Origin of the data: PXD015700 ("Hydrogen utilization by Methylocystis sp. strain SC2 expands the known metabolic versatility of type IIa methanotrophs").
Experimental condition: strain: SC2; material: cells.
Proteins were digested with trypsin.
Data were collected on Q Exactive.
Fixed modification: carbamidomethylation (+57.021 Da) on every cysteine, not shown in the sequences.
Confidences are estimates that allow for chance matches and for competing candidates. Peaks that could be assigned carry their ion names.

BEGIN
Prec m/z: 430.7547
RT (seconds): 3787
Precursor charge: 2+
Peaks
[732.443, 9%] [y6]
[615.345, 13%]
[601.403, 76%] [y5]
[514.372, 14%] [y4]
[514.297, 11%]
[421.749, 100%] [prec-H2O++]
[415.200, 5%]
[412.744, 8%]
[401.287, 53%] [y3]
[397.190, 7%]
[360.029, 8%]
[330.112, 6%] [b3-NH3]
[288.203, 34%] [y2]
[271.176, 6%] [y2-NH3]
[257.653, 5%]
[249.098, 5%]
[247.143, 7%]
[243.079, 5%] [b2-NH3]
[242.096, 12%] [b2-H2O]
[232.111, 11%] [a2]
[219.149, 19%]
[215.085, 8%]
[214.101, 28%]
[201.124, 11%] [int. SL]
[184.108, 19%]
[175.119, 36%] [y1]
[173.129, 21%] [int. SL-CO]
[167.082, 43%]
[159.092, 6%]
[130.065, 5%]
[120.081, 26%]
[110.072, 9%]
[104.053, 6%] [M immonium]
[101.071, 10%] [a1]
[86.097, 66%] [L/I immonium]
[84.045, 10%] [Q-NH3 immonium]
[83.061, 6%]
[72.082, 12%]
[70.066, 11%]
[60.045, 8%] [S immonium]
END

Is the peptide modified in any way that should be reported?
No.

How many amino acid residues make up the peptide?
Number of residues: 7.

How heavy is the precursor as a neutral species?
The value is 859.495 Da, the product of (m/z − 1.00728) and 2.

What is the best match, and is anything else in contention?
QMSLLLR
ID confidence: 99%